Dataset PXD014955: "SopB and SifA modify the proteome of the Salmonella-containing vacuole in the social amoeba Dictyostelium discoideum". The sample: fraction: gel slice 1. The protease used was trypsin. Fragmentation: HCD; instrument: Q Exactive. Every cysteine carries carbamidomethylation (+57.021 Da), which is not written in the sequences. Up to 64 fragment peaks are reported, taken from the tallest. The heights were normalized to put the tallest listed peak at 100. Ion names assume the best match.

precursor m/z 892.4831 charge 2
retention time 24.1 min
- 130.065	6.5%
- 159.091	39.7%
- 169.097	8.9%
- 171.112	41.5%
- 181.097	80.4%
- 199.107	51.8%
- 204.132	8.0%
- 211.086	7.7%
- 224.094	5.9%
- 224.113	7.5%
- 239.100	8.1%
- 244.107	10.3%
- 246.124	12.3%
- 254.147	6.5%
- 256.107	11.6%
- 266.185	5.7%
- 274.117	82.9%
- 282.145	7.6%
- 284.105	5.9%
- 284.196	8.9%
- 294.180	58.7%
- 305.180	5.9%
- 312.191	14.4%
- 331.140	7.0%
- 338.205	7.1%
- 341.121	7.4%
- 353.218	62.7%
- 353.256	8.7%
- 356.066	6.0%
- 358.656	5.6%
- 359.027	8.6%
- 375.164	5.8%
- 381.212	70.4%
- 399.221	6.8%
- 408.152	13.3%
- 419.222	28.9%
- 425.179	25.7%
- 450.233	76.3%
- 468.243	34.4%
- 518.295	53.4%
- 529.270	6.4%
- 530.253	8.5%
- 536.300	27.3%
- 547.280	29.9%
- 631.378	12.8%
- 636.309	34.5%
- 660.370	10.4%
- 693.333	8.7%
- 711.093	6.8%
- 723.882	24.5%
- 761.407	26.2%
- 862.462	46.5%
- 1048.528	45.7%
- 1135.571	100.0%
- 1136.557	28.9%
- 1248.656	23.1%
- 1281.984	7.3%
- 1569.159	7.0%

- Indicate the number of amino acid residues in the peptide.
  Number of residues: 16.

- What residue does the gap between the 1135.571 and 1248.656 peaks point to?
  It works out to 113.085, which fits leucine or isoleucine (L/I) (residue mass 113.084).

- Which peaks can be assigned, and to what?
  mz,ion
204.132,y2 +GK
305.180,y3 +T
419.222,y4 +N
547.280,y5 +Q
660.370,y6 +L
761.407,y7 +T
862.462,y8 +T
1048.528,y9 +W
1135.571,y10 +S
1248.656,y11 +I
723.882,y13²⁺ +PT
338.205,b3 +[Gln->pyro-Glu]-QIL
536.300,b5 +PT
529.270,y5-H2O
530.253,y5-NH3
518.295,b5-H2O
631.378,b6-H2O
294.180,internal LPT-H2O
312.191,internal LPT
375.164,internal SWT
399.221,internal PTIS
159.091,W immonium

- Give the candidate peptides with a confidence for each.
  [Gln->pyro-Glu]-QILPTISWTTLQNTGK
ID confidence: 0.99

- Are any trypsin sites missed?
  Missed sites: 0.